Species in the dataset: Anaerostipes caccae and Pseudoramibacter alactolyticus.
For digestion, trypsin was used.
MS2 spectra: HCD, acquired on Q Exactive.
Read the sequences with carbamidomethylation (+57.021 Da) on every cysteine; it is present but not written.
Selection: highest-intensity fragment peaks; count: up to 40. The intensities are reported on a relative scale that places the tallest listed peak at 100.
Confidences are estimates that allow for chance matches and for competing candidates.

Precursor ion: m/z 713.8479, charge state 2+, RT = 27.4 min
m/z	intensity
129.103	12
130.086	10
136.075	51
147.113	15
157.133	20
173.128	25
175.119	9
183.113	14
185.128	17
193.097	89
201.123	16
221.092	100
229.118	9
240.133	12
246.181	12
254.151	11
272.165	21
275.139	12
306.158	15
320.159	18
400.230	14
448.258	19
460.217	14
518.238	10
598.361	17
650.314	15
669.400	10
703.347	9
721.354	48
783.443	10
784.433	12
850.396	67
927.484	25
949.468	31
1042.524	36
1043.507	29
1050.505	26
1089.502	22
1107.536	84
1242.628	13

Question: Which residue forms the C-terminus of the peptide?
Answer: It is lysine (K).

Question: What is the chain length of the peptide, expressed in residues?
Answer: Length: 14 residues.

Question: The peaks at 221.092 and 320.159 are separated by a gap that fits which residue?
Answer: Gap 99.067: valine (V), residue mass 99.068.

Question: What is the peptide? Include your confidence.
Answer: GYVGTVEASDAMVK - near certain

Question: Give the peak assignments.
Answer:
221.092,b2
193.097,a2
1107.536,y11
850.396,y8
136.075,imm Y
721.354,y7
949.468,y9
1050.505,y10
173.128,TV-CO internal
448.258,y4
320.159,b3
201.123,TV internal
650.314,y6
147.113,y1
460.217,b5-H2O
183.113,TV-H2O internal
246.181,y2
129.103,y1-H2O
130.086,y1-NH3
703.347,y7-H2O
229.118,VE internal
Another precursor seems to contribute: ALSIDGSNAVVQPR (2+), giving y1 175.119, b2 185.128, y3 400.230, y6 669.400, y7 783.443, y10 1042.524